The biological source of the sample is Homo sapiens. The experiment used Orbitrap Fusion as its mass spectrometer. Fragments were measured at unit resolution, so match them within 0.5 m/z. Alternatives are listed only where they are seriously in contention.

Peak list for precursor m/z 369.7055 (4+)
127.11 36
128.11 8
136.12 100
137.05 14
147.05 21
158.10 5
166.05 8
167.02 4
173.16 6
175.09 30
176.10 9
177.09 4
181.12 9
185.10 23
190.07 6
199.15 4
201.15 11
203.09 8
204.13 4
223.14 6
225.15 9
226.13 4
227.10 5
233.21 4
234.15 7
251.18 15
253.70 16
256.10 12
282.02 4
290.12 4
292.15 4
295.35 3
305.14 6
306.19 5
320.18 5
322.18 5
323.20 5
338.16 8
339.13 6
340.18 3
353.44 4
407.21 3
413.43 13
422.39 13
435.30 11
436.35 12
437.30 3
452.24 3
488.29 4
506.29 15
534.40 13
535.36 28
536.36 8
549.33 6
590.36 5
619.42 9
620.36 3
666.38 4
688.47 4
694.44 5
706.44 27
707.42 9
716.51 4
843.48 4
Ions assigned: y1 +R[+10.0083] = 185.10 | y2 +A = 256.10 | y4 +HL = 506.29 | y4^2 = 253.70 | y5 +I = 619.42 | y6 +S = 706.44 | y7 +H = 843.48 | y7^2 = 422.39 | y9^2 +II = 535.36 | b2 +YQ = 292.15 | b3 +D = 407.21 | y4-18 = 488.29 | y7-18^2 = 413.43 | imm. Y = 136.12 | y5+i = 620.36 | y6+i = 707.42
Likeliest peptide: YQDIIHSIHLAR[+10.0083]
Probability correct: 99%
Molecular formula: C60[13C]6H104N16[15N]4O18
Explained intensity: 43%
Protein's organism: Homo sapiens
Precursor neutral mass: 1474.793 Da
Order not fixed by the main ion series: Y1-Q2, H9-L10